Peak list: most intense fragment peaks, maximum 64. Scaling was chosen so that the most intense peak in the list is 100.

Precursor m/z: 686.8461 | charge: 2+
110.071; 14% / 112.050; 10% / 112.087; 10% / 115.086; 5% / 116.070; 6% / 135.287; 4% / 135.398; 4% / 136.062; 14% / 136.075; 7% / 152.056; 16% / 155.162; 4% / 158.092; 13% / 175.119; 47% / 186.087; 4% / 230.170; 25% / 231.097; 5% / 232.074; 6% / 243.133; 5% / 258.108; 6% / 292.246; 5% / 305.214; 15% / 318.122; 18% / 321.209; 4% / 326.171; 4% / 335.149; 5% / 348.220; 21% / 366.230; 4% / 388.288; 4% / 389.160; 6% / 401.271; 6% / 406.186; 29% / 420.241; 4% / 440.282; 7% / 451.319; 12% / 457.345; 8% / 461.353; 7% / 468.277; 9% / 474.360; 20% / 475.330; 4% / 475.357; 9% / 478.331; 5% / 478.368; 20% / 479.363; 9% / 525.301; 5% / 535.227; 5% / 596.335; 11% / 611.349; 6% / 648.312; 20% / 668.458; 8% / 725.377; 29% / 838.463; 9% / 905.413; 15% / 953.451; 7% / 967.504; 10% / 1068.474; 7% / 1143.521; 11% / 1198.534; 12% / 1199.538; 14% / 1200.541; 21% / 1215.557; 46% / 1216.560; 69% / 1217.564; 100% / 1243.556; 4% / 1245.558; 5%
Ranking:
#1 [TMTpro]-YGAELEAC[Carbamidomethyl]R	99%
Precursor mass error: -0.1 ppm | Matched intensity: 33% | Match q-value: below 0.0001 | Protein match: Mitochondrial potassium channel ATP-binding subunit (ABCB8, Q9NUT2) | Neutral mass: 1371.678 Da | Order not fixed by the main ion series: none
Identified fragments: y1 = 175.119; y3 = 406.186; b4 = 725.377; y5 = 648.312; y2-NH3 = 318.122; whole tag = 305.214; y8 = 905.413; y1-NH3 = 158.092; b3 = 596.335; R-NH3 immonium = 112.087; b6 = 967.504; b5 = 838.463; b1 = 468.277; Y immonium = 136.075; a1 = 440.282; y3-NH3 = 389.160; int(GAE) = 258.108; y4 = 535.227; y2 = 335.149; b2 = 525.301

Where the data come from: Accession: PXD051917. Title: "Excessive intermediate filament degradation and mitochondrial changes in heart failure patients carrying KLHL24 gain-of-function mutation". Species of origin: Homo sapiens. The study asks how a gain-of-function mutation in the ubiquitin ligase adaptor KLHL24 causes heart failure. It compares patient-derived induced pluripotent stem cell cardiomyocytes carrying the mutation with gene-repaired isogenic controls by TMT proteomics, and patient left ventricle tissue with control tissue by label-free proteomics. Protease used: trypsin. Fragment spectra were generated by HCD and measured on Orbitrap Exploris 480.